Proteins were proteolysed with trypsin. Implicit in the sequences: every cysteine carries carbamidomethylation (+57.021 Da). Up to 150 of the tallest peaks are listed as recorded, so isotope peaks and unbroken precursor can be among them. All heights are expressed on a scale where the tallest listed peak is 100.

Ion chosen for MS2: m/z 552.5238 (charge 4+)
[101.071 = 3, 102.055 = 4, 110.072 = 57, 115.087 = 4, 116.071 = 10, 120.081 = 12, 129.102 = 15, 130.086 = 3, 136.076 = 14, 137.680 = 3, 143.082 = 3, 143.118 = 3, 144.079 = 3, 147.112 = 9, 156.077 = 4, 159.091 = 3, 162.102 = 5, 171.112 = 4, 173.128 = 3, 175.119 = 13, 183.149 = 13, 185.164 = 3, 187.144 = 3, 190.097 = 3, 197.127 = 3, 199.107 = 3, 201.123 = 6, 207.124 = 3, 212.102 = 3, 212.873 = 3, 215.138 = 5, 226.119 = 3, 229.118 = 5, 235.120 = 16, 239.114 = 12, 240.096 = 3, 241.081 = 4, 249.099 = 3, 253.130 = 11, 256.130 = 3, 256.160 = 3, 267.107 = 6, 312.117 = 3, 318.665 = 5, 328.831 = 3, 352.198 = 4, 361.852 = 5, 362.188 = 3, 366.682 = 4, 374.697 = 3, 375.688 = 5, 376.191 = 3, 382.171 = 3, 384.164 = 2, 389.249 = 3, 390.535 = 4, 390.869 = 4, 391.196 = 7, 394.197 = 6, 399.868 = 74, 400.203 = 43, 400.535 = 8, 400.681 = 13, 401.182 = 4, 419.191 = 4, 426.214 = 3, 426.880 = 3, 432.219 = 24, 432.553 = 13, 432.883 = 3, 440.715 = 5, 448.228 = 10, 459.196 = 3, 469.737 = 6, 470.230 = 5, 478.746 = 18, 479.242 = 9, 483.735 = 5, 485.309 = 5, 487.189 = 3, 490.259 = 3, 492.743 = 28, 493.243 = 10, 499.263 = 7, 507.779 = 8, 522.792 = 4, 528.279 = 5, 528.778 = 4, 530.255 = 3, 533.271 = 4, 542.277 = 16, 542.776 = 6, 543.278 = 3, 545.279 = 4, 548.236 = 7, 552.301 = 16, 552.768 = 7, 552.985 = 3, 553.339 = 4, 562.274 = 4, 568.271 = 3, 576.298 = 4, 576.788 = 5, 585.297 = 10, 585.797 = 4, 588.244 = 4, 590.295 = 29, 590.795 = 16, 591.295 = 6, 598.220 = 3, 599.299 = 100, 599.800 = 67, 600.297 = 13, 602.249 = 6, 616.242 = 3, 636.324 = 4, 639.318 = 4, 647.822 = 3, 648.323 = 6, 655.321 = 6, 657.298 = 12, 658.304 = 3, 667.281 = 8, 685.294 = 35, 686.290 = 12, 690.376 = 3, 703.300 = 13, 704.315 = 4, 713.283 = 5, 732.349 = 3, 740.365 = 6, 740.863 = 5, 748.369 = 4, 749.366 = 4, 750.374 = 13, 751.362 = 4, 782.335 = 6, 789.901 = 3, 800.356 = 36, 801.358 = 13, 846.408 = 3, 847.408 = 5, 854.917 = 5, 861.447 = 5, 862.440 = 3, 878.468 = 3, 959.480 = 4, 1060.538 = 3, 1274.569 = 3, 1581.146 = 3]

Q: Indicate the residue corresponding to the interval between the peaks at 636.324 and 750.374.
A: Between the peaks lies a gap of 114.050, matching asparagine (N), for which the residue mass is 114.043.

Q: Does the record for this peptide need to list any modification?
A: Negative.

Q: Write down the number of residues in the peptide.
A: Residue count: 19.

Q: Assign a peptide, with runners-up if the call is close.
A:
* HTLFHNPHVNPLPTGYEHP | 0.99

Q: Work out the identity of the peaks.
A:
102.055: imm. E
110.072: imm. H
116.071: y1
120.081: imm. F
136.076: imm. Y
171.112: int. PT-CO
187.144: int. TL-CO
197.127: int. TL-H2O
199.107: int. PT
212.102: int. NP
215.138: int. TL
235.120: y2-H2O
239.114: b2
249.099: int. EH-H2O
253.130: y2
256.130: int. PTG
267.107: int. EH
318.665: b5++
328.831: b8+++
352.198: b3
361.852: b9+++
362.188: b9+++ iso1
366.682: b6-H2O++
375.688: b6++
376.191: b6++ iso1
382.171: y3
399.868: b10+++
400.203: b10+++ iso1
400.535: b10+++ iso2
400.681: y7++
401.182: y7++ iso1
419.191: int. PTGY
432.219: b11+++
432.553: b11+++ iso1
432.883: b11+++ iso2
448.228: int. NPHV
483.735: b8-H2O++
487.189: int. GYEH
492.743: b8++
493.243: b8++ iso1
499.263: b4
533.271: b9-H2O++
542.277: b9++
542.776: b9++ iso1
543.278: b9++ iso2
545.279: int. PHVNP
548.236: int. PTGYE
590.295: b10-H2O++
590.795: b10-H2O++ iso1
591.295: b10-H2O++ iso2
599.299: b10++
599.800: b10++ iso1
600.297: b10++ iso2
602.249: y5
636.324: b5
639.318: b11-NH3++
647.822: b11++
685.294: y6-H2O
703.300: y6
732.349: b6-H2O
750.374: b6
800.356: y7
801.358: y7 iso1
846.408: y15-NH3++
854.917: y15++